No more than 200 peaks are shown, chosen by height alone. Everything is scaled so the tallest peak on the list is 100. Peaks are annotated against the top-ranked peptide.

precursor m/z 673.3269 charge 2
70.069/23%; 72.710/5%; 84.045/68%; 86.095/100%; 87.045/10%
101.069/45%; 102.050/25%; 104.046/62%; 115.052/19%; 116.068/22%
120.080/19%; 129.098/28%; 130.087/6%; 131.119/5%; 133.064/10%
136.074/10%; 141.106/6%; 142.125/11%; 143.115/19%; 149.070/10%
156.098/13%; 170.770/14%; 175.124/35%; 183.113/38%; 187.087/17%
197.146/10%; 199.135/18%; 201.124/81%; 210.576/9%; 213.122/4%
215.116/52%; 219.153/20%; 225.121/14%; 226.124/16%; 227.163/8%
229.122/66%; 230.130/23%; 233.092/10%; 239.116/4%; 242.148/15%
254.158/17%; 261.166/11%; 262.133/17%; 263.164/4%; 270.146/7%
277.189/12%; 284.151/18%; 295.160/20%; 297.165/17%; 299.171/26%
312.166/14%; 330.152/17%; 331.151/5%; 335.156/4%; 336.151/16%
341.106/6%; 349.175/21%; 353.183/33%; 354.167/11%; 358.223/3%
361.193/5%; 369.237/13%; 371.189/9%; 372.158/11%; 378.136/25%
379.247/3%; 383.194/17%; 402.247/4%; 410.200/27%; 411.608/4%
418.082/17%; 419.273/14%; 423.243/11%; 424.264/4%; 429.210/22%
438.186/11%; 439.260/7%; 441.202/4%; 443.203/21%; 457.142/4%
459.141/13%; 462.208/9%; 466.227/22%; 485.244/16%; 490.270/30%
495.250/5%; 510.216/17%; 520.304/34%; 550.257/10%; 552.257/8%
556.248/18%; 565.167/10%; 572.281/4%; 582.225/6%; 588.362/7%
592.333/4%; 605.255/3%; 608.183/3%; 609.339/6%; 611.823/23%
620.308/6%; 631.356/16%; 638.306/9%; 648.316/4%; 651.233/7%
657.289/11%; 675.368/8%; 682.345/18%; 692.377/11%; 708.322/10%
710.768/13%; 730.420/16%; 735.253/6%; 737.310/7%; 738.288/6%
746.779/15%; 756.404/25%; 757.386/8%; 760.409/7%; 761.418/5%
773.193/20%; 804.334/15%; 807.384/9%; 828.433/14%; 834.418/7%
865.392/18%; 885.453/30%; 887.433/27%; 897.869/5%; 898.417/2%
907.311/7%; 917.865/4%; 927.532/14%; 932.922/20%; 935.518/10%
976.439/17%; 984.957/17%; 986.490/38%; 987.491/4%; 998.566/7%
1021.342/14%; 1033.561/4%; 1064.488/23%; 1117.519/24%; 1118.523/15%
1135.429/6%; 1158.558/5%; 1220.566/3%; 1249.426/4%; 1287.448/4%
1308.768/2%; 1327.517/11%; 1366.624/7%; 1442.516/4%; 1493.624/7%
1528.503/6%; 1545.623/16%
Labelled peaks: y1 +R = 175.124, y3 +SS = 349.175, y5 +FL = 609.339, y6 +F = 756.404, y7 +E = 885.453, y8 +T = 986.490, y9 +M = 1117.519, b2 +DI = 229.122, b6 = 737.310, y8-NH3++ = 485.244, y9-H2O++ = 550.257, b4-H2O = 443.203, a2 = 201.124, immonium E-H2O = 84.045, immonium L/I = 86.095, immonium F = 120.080, b2 M+1 = 230.130, y8 M+1 = 987.491, y9 M+1 = 1118.523
Top candidate: DIMTEFFLSSR 99%
Modifications: none
Protein match: Uncharacterized protein LOC102654965 (102654965, A0A7M7IKL3)
Location: 1150-1160
Organism: Apis mellifera
Precursor neutral mass: 1344.639 Da

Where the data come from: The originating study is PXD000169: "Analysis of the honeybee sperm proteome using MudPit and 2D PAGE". The sample under study is from Apis mellifera. Sample details: material: sperm; time: adult male, 2-3 weeks after emergence; method: MudPIT, strong cation exchange then C18, Agilent QTOF. The proteins underwent trypsin digestion.